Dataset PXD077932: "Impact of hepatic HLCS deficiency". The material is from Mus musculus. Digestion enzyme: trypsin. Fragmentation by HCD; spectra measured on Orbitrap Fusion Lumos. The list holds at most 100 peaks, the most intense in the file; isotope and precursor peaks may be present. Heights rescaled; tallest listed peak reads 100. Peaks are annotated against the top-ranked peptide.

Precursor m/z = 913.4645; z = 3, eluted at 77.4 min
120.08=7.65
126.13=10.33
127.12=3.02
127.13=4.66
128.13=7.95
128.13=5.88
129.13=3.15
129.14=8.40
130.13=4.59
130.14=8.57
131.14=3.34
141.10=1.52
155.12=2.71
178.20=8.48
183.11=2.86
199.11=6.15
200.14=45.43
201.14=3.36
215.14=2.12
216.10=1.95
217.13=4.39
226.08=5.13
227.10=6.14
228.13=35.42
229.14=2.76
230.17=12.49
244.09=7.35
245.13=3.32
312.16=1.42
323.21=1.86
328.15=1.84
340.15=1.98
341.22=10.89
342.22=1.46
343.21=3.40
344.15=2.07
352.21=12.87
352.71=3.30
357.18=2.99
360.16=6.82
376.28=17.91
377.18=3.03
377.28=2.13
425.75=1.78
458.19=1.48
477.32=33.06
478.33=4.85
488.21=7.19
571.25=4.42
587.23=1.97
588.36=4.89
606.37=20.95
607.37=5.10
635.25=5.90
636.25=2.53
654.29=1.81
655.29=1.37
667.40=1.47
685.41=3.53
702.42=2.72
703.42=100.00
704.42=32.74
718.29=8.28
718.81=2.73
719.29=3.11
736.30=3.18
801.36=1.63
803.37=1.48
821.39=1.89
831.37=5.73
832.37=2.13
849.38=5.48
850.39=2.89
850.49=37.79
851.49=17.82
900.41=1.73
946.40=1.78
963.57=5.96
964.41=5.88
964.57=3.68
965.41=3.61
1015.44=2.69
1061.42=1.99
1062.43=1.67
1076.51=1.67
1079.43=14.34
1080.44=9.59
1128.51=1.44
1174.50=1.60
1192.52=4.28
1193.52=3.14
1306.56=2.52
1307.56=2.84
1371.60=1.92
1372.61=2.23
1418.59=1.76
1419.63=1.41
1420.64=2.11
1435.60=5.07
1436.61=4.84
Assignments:
ion	m/z
y(1) +K[TMT6plex]	376.28
y(2) +T	477.32
y(3) +E	606.37
y(4) +P	703.42
y(4)²⁺	352.21
y(5) +F	850.49
y(5)²⁺	425.75
y(6) +I	963.57
b(2) +NI	228.13
b(3) +I	341.22
b(9)	1076.51
y(3)-H2O	588.36
y(4)-H2O	685.41
y(4)-H2O²⁺	343.21
b(3)-H2O	323.21
a(2)	200.14
int. PE-CO	199.11
int. TI	215.14
int. DQ-CO	216.10
int. PF-CO	217.13
int. PE	227.10
int. DQ	244.09
int. PF	245.13
int. PET	328.15
int. IDD	344.15
int. LNE	357.18
int. PFD	360.16
int. DDLN	458.19
int. PFDQ	488.21
int. PFDQM[Oxidation]	635.25
int. PFDQM[Oxidation]T	736.30
immonium F	120.08
whole tag	230.17
reporter	126.13
reporter	127.12
reporter	127.13
reporter	128.13
reporter	128.13
reporter	129.13
reporter	129.14
reporter	130.13
reporter	130.14
reporter	131.14
a(2)+i	201.14
b(2)+i	229.14
b(3)+i	342.22
y(4)²⁺+i	352.71
y(1)+i	377.28
y(2)+i	478.33
y(3)+i	607.37
int. PFDQM[Oxidation]+i	636.25
y(4)+i	704.42
y(5)+i	851.49
y(6)+i	964.57
Assignment: NIIPFDQM[Oxidation]TIDDLNEIFPETK[TMT6plex]
P(correct): 0.99
Also possible: none in contention
Theoretical neutral mass: 2737.3723 Da
Share of listed intensity explained: 78%
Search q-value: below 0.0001
From protein: ATP synthase peripheral stalk subunit d, mitochondrial (Atp5pd, Q9DCX2)
Residues: 124-144
Neutral mass: 2737.372 Da
Residues the ladder does not order: N1-I2, P4-T9, I10-E15